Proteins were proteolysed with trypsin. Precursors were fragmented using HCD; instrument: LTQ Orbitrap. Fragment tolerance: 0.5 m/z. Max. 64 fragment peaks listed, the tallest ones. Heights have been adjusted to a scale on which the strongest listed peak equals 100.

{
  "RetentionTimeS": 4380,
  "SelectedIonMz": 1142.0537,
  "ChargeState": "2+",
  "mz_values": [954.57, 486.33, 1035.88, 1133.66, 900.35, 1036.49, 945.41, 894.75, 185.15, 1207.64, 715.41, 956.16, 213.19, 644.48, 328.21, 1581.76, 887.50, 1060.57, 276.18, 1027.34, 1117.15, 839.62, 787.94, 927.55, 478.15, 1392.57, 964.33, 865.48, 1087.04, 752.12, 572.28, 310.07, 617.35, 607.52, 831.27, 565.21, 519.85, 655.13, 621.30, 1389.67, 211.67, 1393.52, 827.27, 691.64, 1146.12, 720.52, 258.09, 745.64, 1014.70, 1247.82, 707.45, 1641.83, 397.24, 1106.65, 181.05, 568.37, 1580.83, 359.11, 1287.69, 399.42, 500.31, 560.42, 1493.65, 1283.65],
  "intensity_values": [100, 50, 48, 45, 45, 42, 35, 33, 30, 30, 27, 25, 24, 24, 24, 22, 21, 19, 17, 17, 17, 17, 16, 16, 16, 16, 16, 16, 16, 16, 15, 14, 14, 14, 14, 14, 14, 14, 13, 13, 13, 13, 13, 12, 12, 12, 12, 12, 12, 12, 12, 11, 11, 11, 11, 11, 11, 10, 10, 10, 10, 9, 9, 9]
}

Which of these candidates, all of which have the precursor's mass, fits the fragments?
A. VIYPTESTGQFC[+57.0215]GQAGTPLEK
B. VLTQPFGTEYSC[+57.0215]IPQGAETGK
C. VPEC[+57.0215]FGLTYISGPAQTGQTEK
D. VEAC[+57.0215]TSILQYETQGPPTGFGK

Answer: A
A count of matched b and y ions gives 13 for A, 5 for B, 2 for C and 1 for D.

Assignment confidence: secure
Ion assignments: {"185.15": "a2", "213.19": "b2", "258.09": "y2-H2O", "276.18": "y2", "486.33": "y4", "644.48": "y6", "715.41": "y7", "900.35": "y9", "954.57": "y18(2+)", "1035.88": "y19(2+)", "1060.57": "y10", "1207.64": "y11", "1392.57": "y13", "1393.52": "y13 iso1", "1493.65": "y14", "1580.83": "y15"}